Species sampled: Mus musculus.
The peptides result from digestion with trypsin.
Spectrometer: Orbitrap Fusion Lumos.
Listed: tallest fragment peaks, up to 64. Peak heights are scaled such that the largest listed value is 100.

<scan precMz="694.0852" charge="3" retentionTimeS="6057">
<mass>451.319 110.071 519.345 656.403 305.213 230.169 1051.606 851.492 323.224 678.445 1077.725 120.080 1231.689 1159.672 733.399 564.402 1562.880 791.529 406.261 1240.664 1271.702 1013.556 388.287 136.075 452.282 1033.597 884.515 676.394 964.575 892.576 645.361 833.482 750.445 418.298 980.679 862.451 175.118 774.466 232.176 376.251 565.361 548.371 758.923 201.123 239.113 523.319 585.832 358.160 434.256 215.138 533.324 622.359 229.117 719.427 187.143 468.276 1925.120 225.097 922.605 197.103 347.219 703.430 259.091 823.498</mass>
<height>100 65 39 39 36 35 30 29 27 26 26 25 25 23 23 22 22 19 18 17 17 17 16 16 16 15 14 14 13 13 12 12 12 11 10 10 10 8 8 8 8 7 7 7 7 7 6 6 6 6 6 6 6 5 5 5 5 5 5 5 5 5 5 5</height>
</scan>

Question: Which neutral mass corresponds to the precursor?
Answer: First m/z − 1.00728, then × 3: 2079.234 Da.

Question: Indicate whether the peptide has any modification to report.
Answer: Yes, this peptide carries a TMTpro tag on the N-terminus and a TMTpro tag on K13.

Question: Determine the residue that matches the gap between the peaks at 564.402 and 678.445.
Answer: The difference is 114.043, which corresponds to asparagine (N), residue mass 114.043.

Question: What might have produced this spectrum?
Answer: [+304.2071]-FQLGTLSHTLNIK[+304.2071]
Confidence in the match: very high, 98%

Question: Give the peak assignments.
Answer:
110.071,imm. H
120.080,imm. F
187.143,int. TL-CO
197.103,int. SH-CO
201.123,int. LS
215.138,int. TL
225.097,int. SH
239.113,int. HT
305.213,whole tag
451.319,y1
452.282,b1
564.402,y2
585.832,b8-H2O++
645.361,b9++
676.394,b3-NH3
678.445,y3
750.445,b4
758.923,b11++
791.529,y4
823.498,a5
833.482,b5-H2O
851.492,b5
892.576,y5
964.575,b6
1033.597,b7-H2O
1051.606,b7
1271.702,b9-H2O